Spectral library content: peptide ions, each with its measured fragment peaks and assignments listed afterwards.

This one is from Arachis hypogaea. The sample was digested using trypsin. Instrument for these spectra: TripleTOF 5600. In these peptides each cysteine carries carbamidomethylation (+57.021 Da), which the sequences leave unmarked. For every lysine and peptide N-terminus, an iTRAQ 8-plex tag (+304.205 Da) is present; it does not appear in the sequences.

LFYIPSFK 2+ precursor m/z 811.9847
110.069 <3>,
136.074 <5> "immonium Y",
141.095 <5>,
143.101 <8>,
145.101 <6>,
147.108 <4>,
161.109 <5>,
163.112 <3>,
175.115 <4>,
201.181 <15>,
203.184 <6>,
205.191 <4>,
215.099 <3>,
219.193 <13>,
221.194 <6>,
255.085 <4>,
259.093 <7>,
304.222 <3>,
305.212 <7> "tag ion",
390.303 <3> "a1",
418.291 <32> "b1",
419.302 <4>,
451.311 <19> "y1",
533.321 <3>,
537.379 <3> "a2",
552.362 <5>,
564.379 <4>,
565.346 <7>,
565.369 <10> "b2",
598.380 <3> "y2",
634.353 <3>,
646.407 <3>,
700.423 <7> "a3",
728.394 <5>,
728.423 <20> "b3",
728.454 <7>,
764.470 <3> "y4-H2O",
766.473 <3>,
767.461 <3>,
782.442 <13>,
782.466 <28> "y4",
782.491 <14>,
793.473 <7>,
841.489 <10>,
841.511 <11> "b4",
841.551 <4>,
843.524 <3>,
895.562 <4> "y5",
940.541 <6>,
940.578 <5>,
953.463 <5>,
1055.594 <5>,
1059.622 <4>,
1066.556 <5>,
1205.693 <4> "y7",
1206.668 <4>,
1318.755 <4>,
1318.783 <3>,
1319.763 <7>,
1404.794 <7>,
1478.869 <4>,
1622.961 <100> "parent",
1623.811 <4>,
1624.921 <6>
Confidence: almost certain

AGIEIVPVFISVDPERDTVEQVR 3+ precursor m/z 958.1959
141.097 <4>,
143.098 <7>,
145.097 <5>,
169.130 <7>,
175.117 <21> "y1",
197.126 <10> "int VP",
201.181 <14>,
203.185 <6>,
215.138 <5>,
219.194 <8>,
246.152 <7>,
259.092 <7>,
300.158 <8>,
305.204 <8>,
344.192 <7> "int PVF",
344.204 <6>,
371.190 <8>,
376.248 <27> "b1",
402.244 <9> "y3",
433.265 <25> "b2",
451.310 <5>,
498.224 <5> "int DPER",
518.360 <5> "a3",
546.332 <4>,
546.357 <10> "b3",
675.365 <9>,
675.388 <20> "b4",
675.413 <20>,
731.372 <6>,
731.389 <9>,
731.412 <16> "y6",
758.393 <4>,
758.414 <4>,
788.472 <25> "b5",
788.508 <5>,
789.466 <4>,
827.389 <5>,
828.416 <5> "y7-H2O",
846.424 <5> "y7",
846.454 <5>,
887.522 <17>,
887.557 <14> "b6",
993.511 <5> "y17++",
1002.526 <6> "y8",
1027.535 <5>,
1054.526 <6>,
1211.584 <16>,
1211.588 <5> "y10-NH3",
1211.618 <11>,
1211.654 <6> "y21-H2O++",
1228.563 <4>,
1228.593 <7>,
1228.624 <100> "y10",
1228.647 <10>,
1228.696 <5>,
1249.168 <10> "y22++",
1249.642 <5>,
1284.665 <11>,
1284.704 <21>,
1285.234 <4>,
1326.660 <7>,
2327.197 <10> "y20",
2569.311 <8>,
2730.448 <5>
Confidence: almost certain

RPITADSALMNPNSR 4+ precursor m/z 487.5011
104.053 <26> "immonium M",
110.072 <50>,
130.062 <12>,
136.077 <14>,
138.038 <21>,
141.100 <12>,
143.101 <20>,
145.104 <35>,
147.110 <11>,
158.091 <12> "y1-NH3",
159.101 <13>,
163.111 <11>,
175.117 <33> "y1",
195.076 <13>,
201.075 <12>,
201.180 <57>,
203.183 <15>,
212.103 <16> "int NP",
215.126 <14>,
219.193 <20>,
221.130 <22>,
221.194 <16>,
244.090 <15>,
246.088 <14> "int MN",
262.157 <16>,
305.209 <28> "tag ion",
305.212 <27>,
322.234 <11>,
359.165 <24> "y3-NH3",
359.182 <14>,
376.201 <17>,
440.279 <11>,
444.283 <44>,
451.306 <25>,
451.321 <35>,
456.216 <26> "y4-NH3",
461.308 <16> "b1",
473.243 <94> "y4",
473.259 <14>,
479.782 <100> "b6++",
480.299 <13>,
509.301 <17>,
514.289 <33> "b7-H2O++",
523.297 <53> "b7++",
553.363 <12>,
570.276 <12>,
587.288 <43> "y5",
598.254 <19>,
653.416 <12>,
718.313 <14>,
718.337 <21> "y6",
843.527 <11> "b5",
958.534 <14>,
958.556 <18> "b6",
958.581 <30>,
959.551 <20> "b6 isotope",
1046.576 <14>,
1088.602 <13>,
1088.646 <18>,
1098.605 <27> "b8-H2O",
1116.606 <20>,
1116.627 <58> "b8",
1173.629 <11>,
1229.708 <12> "b9"
Confidence: almost certain

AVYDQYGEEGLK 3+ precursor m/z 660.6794
102.053 <5> "immonium E",
130.086 <5>,
136.076 <83> "immonium Y",
139.088 <5>,
141.092 <6>,
143.100 <15>,
143.117 <5>,
145.104 <17>,
147.107 <7>,
149.115 <5>,
159.074 <7> "int GE-CO",
161.110 <6>,
163.111 <7>,
187.072 <14> "int GE",
201.182 <45>,
203.183 <11>,
205.189 <12>,
219.192 <26>,
221.092 <8> "int YG",
221.193 <8>,
223.200 <8>,
241.079 <5>,
244.093 <7> "int DQ",
279.097 <13> "int YD",
298.105 <4>,
305.210 <20> "tag ion",
348.248 <5> "a1",
350.135 <4> "int YGE",
375.248 <9>,
376.249 <100> "b1",
378.160 <4>,
407.150 <5>,
447.312 <9>,
447.330 <7> "a2",
450.315 <4>,
451.316 <80> "y1",
468.276 <7>,
475.314 <70> "b2",
476.332 <6>,
522.351 <8>,
564.403 <7> "y2",
583.300 <12>,
610.374 <5>,
610.395 <8> "a3",
621.421 <37> "y3",
638.377 <32> "b3",
732.448 <4> "y4-H2O",
750.446 <7>,
750.469 <7> "y4",
753.397 <35> "b4",
753.429 <23>,
770.426 <9>,
770.458 <5>,
853.436 <4>,
853.478 <8>,
879.505 <6> "y5",
881.463 <55> "b5",
882.451 <7>,
882.483 <8>,
936.506 <4>,
936.540 <11> "y6",
1044.531 <8> "b6",
1101.532 <5> "b7",
1416.646 <4> "b10"
Confidence: almost certain